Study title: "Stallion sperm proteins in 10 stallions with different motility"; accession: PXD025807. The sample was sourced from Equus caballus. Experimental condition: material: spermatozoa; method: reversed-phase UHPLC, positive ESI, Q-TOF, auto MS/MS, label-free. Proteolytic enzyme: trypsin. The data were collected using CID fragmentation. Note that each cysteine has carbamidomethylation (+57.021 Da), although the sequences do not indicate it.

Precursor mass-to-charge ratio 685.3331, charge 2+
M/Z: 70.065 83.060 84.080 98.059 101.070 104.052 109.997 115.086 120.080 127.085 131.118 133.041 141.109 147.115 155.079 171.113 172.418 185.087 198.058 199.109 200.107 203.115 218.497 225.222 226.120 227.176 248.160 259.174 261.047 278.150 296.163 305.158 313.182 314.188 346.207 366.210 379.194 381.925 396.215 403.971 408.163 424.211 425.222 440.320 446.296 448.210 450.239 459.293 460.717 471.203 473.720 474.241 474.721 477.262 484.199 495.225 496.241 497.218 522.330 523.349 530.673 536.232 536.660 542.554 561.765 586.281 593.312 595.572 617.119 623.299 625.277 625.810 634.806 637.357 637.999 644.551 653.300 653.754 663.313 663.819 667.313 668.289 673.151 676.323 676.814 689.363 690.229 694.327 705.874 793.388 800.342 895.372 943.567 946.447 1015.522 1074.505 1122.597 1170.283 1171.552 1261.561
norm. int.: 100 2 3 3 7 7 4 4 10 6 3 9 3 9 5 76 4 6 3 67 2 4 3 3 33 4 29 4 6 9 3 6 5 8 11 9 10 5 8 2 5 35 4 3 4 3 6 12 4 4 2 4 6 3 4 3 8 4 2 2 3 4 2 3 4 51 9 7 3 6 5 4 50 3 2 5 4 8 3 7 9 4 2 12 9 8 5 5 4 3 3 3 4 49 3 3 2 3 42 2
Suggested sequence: TPPQPCPAAAMTK, probability 99%
Mods: only the fixed ones; Chemical formula: C58H96N16O18S2; Theoretical neutral mass: 1368.6530 Da; Precursor error: -1.0 ppm; Share of listed intensity explained: 65%; Neutral mass: 1368.652 Da; Stretches of unproven order: P5-C6, P7-A9
Assignments: 147.115 [y1] | 248.160 [y2] | 379.194 [y3] | 450.239 [y4] | 689.363 [y7] | 946.447 [y9] | 473.720 [y9²⁺] | 1074.505 [y10] | 1171.552 [y11] | 586.281 [y11²⁺] | 634.806 [y12²⁺] | 199.109 [b2] | 296.163 [b3] | 424.211 [b4] | 625.810 [y12-H2O²⁺] | 278.150 [b3-H2O] | 171.113 [a2] | 676.323 [precursor-H2O²⁺] | 676.814 [precursor-NH3²⁺] | 226.120 [internal-PQ] | 497.218 [internal-PCPAA] | 70.065 [imm P] | 84.080 [imm K-NH3] | 101.070 [imm Q] | 104.052 [imm M] | 133.041 [imm C(cam)]